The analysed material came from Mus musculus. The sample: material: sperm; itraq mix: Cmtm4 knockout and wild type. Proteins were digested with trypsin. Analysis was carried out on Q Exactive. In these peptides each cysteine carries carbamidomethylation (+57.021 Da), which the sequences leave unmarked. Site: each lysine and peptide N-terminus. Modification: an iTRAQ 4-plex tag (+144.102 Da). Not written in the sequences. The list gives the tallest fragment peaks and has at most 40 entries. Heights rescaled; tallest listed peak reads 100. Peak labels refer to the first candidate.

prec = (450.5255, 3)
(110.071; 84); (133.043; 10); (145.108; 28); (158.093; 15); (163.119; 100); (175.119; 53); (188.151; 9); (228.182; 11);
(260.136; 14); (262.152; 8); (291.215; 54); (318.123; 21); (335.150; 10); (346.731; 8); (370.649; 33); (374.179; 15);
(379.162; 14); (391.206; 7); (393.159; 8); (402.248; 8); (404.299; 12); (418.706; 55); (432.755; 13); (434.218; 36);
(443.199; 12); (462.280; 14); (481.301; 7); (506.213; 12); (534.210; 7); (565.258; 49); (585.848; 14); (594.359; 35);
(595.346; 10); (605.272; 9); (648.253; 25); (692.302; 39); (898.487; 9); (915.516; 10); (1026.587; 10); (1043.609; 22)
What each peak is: 110.071 -> immonium H, 175.119 -> y1, 565.258 -> y4, 434.218 -> y3, 145.108 -> cleaved tag, 648.253 -> b5, 318.123 -> y2-NH3, 158.093 -> y1-NH3, 374.179 -> b3, 260.136 -> b1, 506.213 -> a4, 133.043 -> immonium C(cam), 335.150 -> y2, 393.159 -> b6^2, 534.210 -> b4
Peptide candidates: {"DGGCNHMVCR": "99%"}
Chemical formula: C48[13C]3H84N19[15N]O17S3
Matched intensity: 42%
Cleavages seen: 8 of 9
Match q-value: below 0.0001
From protein: E3 ubiquitin-protein ligase ARIH1 (Arih1, Q9Z1K5)
Location: 352-361
Order not shown by the fragments: none